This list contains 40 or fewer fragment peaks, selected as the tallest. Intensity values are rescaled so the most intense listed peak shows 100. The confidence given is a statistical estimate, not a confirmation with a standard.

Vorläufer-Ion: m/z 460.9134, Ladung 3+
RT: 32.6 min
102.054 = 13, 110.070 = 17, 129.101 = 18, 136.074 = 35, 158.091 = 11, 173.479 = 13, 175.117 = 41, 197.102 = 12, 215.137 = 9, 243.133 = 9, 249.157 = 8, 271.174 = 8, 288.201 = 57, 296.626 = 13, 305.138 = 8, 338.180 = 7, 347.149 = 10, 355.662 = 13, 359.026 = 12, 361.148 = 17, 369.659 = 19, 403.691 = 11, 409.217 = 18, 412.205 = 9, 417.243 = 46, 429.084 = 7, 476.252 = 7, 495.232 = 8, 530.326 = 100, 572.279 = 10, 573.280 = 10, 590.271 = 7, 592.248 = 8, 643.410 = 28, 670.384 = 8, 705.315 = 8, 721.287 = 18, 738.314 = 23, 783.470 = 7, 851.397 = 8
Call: KNHDNEIIELR
P(correct): 0.99
Mods: none | Formula: C58H97N19O20 | Theoretical neutral mass: 1379.7157 Da | Explained intensity: 67% | Bond coverage: 7 of 10
Fragment ions: 102.054 (Imm-E), 110.070 (Imm-H), 158.091 (y1-NH3), 175.117 (y1), 215.137 (int EI-CO), 243.133 (int EI), 271.174 (y2-NH3), 288.201 (y2), 296.626 (b5-NH3 2+), 305.138 (b5 2+), 361.148 (b6-NH3 2+), 369.659 (b6 2+), 417.243 (y3), 495.232 (b4), 530.326 (y4), 592.248 (b5-NH3), 643.410 (y5), 721.287 (b6-NH3), 738.314 (b6), 851.397 (b7)

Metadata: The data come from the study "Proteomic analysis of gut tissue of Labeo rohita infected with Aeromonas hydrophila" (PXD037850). The sample comes from Labeo rohita. Recorded for this sample: material: intestine tissue; treatment: vehicle (PBS injection); time: 48 hours post infection. Protein cleavage by trypsin. Acquisition details: instrument Orbitrap Fusion, fragmentation HCD.